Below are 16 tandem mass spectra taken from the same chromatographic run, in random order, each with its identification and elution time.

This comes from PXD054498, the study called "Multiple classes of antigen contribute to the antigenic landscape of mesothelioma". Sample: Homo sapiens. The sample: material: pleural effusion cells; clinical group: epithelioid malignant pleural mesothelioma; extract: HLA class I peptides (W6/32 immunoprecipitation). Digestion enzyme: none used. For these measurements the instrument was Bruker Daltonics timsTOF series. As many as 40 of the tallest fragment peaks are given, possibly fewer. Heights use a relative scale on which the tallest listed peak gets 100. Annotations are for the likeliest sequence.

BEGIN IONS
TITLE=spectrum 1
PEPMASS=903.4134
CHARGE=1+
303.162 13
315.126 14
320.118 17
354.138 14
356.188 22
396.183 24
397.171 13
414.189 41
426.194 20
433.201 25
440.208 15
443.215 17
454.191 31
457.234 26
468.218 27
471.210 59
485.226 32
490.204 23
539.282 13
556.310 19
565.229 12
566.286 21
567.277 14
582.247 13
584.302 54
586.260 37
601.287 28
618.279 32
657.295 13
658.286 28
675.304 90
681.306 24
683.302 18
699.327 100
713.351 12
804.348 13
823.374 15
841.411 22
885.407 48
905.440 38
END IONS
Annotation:
mz,ion
320.118,y2 +DW
433.201,y3 +L
490.204,y4 +G
618.279,y5 +Q
675.304,y6 +G
804.348,y7 +E
414.189,b4
471.210,b5 +G
584.302,b6 +L
699.327,b7 +D
657.295,y6-H2O
658.286,y6-NH3
396.183,b4-H2O
397.171,b4-NH3
454.191,b5-NH3
566.286,b6-H2O
567.277,b6-NH3
681.306,b7-H2O
443.215,a5
885.407,precursor-H2O
315.126,int EGQ
356.188,int GQGL
Proposed sequence: VEGQGLDW (firm, 99%)
Elution time: 30.5 minutes

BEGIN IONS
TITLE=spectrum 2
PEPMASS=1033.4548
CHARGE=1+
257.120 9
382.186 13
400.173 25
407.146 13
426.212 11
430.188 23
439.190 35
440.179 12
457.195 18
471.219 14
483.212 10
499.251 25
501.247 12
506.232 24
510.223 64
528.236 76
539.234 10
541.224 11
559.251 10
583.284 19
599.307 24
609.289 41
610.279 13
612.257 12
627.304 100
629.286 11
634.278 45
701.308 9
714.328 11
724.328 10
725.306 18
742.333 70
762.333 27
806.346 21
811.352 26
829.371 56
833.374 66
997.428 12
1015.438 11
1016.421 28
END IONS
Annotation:
mz,ion
407.146,y3 +DSW
506.232,y4 +V
634.278,y6 +GA
762.333,y7 +Q
833.374,y8 +A
400.173,b4
457.195,b5 +G
528.236,b6 +A
627.304,b7 +V
742.333,b8 +D
829.371,b9 +S
559.251,y5-H2O
439.190,b5-H2O
440.179,b5-NH3
510.223,b6-H2O
609.289,b7-H2O
610.279,b7-NH3
724.328,b8-H2O
725.306,b8-NH3
811.352,b9-H2O
599.307,a7
714.328,a8
1015.438,precursor-H2O
1016.421,precursor-NH3
257.120,int AQG
Proposed sequence: EAAQGAVDSW (firm, 99%)
Elution time: 21.5 minutes

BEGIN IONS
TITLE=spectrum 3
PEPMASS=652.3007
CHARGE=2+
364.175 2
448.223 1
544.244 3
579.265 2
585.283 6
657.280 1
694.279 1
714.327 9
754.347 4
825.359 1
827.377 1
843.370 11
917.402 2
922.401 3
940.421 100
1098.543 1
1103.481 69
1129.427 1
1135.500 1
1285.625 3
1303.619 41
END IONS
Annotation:
mz,ion
448.223,y3 +SRW
585.283,y4 +H
714.327,y5 +E
843.370,y6 +E
940.421,y7 +P
1103.481,y8 +Y
825.359,y6-H2O
922.401,y7-H2O
Proposed sequence: TVYPEEHSRW (firm, 99%)
Elution time: 15.2 minutes

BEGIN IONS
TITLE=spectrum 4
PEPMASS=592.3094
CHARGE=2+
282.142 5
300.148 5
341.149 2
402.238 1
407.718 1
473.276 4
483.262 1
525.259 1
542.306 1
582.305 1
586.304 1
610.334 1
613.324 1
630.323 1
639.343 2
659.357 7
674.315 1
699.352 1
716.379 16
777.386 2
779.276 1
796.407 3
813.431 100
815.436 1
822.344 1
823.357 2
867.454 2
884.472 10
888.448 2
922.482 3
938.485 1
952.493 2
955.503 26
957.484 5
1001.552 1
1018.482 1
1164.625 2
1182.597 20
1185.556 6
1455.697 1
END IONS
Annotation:
mz,ion
402.238,y3 +QVR
473.276,y4 +A
659.357,y5 +W
716.379,y6 +G
813.431,y7 +P
884.472,y8 +A
955.503,y9 +A
300.148,b3 +EVA
525.259,b6 +APG
699.352,y6-NH3
796.407,y7-NH3
867.454,y8-NH3
938.485,y9-NH3
282.142,b3-H2O
Proposed sequence: EVAAPGWAQVR (firm, 99%)
Elution time: 23.8 minutes

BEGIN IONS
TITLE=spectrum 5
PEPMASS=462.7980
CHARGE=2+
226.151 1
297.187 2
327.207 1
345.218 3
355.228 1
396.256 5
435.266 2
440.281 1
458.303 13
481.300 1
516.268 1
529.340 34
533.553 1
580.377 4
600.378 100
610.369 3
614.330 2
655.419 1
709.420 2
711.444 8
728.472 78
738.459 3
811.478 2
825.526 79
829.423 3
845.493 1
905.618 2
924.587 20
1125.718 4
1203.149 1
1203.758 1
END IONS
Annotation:
mz,ion
345.218,y3 +VAR
458.303,y4 +I
529.340,y5 +A
600.378,y6 +A
728.472,y7 +K
825.526,y8 +P
396.256,b4
580.377,b6 +AI
327.207,y3-H2O
711.444,y7-NH3
924.587,precursor
226.151,int PK
297.187,int PKA
355.228,int AAIV
Proposed sequence: VPKAAIVAR (firm, 99%)
Elution time: 21.9 minutes

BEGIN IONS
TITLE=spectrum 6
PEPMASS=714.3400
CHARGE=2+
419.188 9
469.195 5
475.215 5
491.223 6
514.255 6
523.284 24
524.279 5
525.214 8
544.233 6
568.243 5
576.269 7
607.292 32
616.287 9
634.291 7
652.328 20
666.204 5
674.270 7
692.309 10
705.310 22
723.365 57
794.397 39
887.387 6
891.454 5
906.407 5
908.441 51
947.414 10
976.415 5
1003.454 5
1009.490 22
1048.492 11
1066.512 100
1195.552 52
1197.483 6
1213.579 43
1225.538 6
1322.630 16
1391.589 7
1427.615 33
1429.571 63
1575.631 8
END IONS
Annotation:
mz,ion
523.284,y4
652.328,y5 +E
723.365,y6 +A
794.397,y7 +A
908.441,y8 +N
1009.490,y9 +T
1066.512,y10 +G
1213.579,y11 +F
607.292,y11 2+
419.188,b4
705.310,b7 +TNA
1048.492,y10-H2O
1195.552,y11-H2O
887.387,b9-H2O
524.279,y4 isotope
Proposed sequence: DVFGTNAAEFQTK (firm, 99%)
Elution time: 27.0 minutes

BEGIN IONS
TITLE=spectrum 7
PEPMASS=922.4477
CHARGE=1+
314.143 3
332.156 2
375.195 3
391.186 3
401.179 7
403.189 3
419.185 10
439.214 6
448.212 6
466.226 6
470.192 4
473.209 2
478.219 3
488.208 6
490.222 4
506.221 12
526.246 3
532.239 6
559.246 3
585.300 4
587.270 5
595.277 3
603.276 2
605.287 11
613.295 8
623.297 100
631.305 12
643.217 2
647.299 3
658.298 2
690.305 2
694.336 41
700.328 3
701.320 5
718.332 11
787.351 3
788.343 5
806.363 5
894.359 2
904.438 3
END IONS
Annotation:
mz,ion
439.214,y4
526.246,y5 +S
623.297,y6 +P
694.336,y7 +A
631.305,b6
718.332,b7 +S
605.287,y6-H2O
466.226,b5-H2O
613.295,b6-H2O
700.328,b7-H2O
787.351,b8-H2O
904.438,precursor-H2O
314.143,int PSF-H2O
332.156,int PSF
403.189,int APSF
419.185,int PSFS
506.221,int PSFSS
Proposed sequence: EVAPSFSSV (firm, 99%)
Elution time: 28.1 minutes

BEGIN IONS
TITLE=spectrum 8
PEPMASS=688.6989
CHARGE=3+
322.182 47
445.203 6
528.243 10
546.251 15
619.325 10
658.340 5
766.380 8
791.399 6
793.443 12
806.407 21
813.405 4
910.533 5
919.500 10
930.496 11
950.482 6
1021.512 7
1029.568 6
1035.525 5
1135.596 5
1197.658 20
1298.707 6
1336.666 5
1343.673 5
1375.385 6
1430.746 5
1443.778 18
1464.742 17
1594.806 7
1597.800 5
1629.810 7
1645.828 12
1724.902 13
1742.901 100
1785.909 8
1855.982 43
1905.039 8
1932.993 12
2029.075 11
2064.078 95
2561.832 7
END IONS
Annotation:
mz,ion
793.443,y7
930.496,y8 +H
1029.568,y9 +V
1197.658,y11 +PA
1298.707,y12 +T
1645.828,y15 +AEF
1742.901,y16 +P
1855.982,y17 +L
322.182,b3 +AHL
619.325,b6 +PAE
766.380,b7 +F
1035.525,b10 +TPA
1785.909,b17
1932.993,b18 +F
1724.902,y16-H2O
919.500,y17-H2O 2+
2064.078,precursor
445.203,int PAEF
546.251,int PAEFT
Proposed sequence: AHLPAEFTPAVHASLDKFL (firm, 99%)
Elution time: 49.6 minutes

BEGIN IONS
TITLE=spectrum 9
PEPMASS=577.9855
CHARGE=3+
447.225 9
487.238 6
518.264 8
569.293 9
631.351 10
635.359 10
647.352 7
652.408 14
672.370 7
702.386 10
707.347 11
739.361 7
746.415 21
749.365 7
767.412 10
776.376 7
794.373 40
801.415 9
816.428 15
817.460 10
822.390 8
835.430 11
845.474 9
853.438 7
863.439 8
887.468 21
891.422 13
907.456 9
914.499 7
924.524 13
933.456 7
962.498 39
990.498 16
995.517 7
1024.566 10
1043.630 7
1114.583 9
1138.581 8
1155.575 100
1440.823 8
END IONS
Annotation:
mz,ion
447.225,y3 +HKY
518.264,y4 +A
631.351,y5 +L
702.386,y6 +A
816.428,y7 +N
887.468,y8 +A
1114.583,y11 +AGV
1440.823,y14 +KVV
746.415,b7
845.474,b8 +V
672.370,b6-NH3
767.412,b15-NH3 2+
Proposed sequence: YQKVVAGVANALAHKY (firm, 99%)
Elution time: 25.7 minutes

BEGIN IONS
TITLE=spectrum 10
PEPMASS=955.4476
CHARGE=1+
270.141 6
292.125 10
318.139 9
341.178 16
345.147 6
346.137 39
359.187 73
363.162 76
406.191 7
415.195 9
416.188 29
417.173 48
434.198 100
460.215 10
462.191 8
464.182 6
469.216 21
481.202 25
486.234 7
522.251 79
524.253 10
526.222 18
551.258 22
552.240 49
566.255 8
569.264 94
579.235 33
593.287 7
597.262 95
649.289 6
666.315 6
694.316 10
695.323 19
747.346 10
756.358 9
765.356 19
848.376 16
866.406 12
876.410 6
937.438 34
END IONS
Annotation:
mz,ion
359.187,y4
522.251,y5 +Y
593.287,y6 +A
756.358,y7 +Y
363.162,b3 +QAY
434.198,b4 +A
597.262,b5 +Y
694.316,b6 +P
765.356,b7 +A
866.406,b8 +T
341.178,y4-H2O
416.188,b4-H2O
417.173,b4-NH3
747.346,b7-H2O
848.376,b8-H2O
569.264,a5
666.315,a6
937.438,precursor-H2O
270.141,int PAT
Proposed sequence: QAYAYPATA (firm, 99%)
Elution time: 16.1 minutes

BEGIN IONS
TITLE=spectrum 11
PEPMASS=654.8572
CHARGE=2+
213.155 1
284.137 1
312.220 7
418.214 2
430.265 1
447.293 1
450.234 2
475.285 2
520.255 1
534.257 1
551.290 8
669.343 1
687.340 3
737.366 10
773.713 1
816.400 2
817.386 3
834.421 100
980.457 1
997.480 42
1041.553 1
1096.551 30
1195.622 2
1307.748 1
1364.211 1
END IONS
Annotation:
mz,ion
450.234,y3 +QRF
551.290,y4 +T
737.366,y5 +W
834.421,y6 +P
997.480,y7 +Y
1096.551,y8 +V
1195.622,y9 +V
213.155,b2 +LV
312.220,b3 +V
475.285,b4 +Y
534.257,y4-NH3
816.400,y6-H2O
817.386,y6-NH3
980.457,y7-NH3
447.293,a4
284.137,int PW
669.343,int PWTQR
Proposed sequence: LVVYPWTQRF (firm, 99%)
Elution time: 46.9 minutes

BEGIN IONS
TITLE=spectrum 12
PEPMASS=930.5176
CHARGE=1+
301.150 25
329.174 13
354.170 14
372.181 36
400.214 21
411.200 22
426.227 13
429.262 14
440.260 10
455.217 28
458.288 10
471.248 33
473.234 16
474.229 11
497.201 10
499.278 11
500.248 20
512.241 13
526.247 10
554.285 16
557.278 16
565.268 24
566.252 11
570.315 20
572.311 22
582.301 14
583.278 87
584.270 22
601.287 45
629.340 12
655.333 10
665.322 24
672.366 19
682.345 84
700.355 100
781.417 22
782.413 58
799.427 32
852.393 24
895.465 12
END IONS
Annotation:
mz,ion
458.288,y4
301.150,b3 +TQA
372.181,b4 +A
473.234,b5 +T
601.287,b6 +Q
700.355,b7 +V
799.427,b8 +V
354.170,b4-H2O
455.217,b5-H2O
583.278,b6-H2O
584.270,b6-NH3
682.345,b7-H2O
781.417,b8-H2O
782.413,b8-NH3
672.366,a7
329.174,int TQV
400.214,int ATQV
Proposed sequence: TQAATQVVL (firm, 99%)
Elution time: 25.8 minutes

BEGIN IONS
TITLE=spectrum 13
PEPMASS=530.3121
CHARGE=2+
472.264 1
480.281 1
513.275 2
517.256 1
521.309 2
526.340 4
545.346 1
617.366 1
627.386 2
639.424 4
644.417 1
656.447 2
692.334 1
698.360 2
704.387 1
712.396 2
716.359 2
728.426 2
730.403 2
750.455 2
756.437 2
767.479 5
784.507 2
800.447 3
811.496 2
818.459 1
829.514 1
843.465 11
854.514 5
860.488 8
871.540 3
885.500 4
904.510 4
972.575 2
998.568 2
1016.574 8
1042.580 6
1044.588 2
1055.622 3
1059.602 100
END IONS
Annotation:
mz,ion
656.447,y5
784.507,y6 +Q
871.540,y7 +S
972.575,y8 +T
517.256,b5
885.500,b8 +VLR
526.340,y4-NH3
639.424,y5-NH3
767.479,y6-NH3
854.514,y7-NH3
521.309,precursor-H2O 2+
1059.602,precursor
Proposed sequence: STSQLVLRR (firm, 99%)
Elution time: 12.4 minutes

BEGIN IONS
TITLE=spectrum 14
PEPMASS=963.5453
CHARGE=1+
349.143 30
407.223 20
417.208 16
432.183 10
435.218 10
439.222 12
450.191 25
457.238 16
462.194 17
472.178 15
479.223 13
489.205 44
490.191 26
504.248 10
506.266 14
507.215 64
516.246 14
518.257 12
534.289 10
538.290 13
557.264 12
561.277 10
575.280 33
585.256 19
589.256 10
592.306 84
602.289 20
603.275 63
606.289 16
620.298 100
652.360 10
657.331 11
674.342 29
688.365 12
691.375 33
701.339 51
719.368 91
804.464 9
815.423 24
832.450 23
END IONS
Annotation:
mz,ion
349.143,b3 +NAY
450.191,b4 +T
507.215,b5 +G
620.298,b6 +I
719.368,b7 +V
832.450,b8 +L
432.183,b4-H2O
489.205,b5-H2O
490.191,b5-NH3
602.289,b6-H2O
603.275,b6-NH3
815.423,b8-NH3
479.223,a5
592.306,a6
691.375,a7
804.464,a8
435.218,int YTGI
Proposed sequence: NAYTGIVLL (firm, 99%)
Elution time: 52.9 minutes

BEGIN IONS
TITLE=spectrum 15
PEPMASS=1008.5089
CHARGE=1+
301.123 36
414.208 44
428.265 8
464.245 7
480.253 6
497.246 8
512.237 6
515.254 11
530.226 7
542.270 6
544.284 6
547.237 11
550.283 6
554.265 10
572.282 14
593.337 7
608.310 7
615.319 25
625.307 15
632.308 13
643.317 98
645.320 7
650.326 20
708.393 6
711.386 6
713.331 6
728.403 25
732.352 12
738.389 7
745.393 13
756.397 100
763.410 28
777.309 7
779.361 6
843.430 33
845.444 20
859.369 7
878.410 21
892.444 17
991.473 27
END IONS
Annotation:
mz,ion
708.393,y7
845.444,y8 +H
301.123,b2 +YH
414.208,b3 +I
515.254,b4 +T
572.282,b5 +G
643.317,b6 +A
756.397,b7 +I
843.430,b8 +S
497.246,b4-H2O
554.265,b5-H2O
625.307,b6-H2O
738.389,b7-H2O
544.284,a5
615.319,a6
728.403,a7
991.473,precursor-NH3
Proposed sequence: YHITGAISF (firm, 99%)
Elution time: 35.7 minutes

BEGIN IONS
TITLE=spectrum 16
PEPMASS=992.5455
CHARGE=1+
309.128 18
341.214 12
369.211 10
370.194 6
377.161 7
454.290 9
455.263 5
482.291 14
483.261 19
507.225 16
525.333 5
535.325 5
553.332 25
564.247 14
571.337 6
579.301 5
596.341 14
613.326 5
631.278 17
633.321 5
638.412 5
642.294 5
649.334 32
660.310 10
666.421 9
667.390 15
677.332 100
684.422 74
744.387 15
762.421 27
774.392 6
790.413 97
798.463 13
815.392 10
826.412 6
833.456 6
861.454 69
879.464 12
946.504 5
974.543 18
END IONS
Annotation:
mz,ion
684.422,y7
798.463,y8 +N
309.128,b3 +GHN
507.225,b5 +PT
564.247,b6 +G
677.332,b7 +L
790.413,b8 +L
861.454,b9 +A
660.310,b7-NH3
649.334,a7
762.421,a8
833.456,a9
369.211,int PTGL
482.291,int PTGLL
553.332,int PTGLLA
Proposed sequence: GHNPTGLLAL (firm, 99%)
Elution time: 37.2 minutes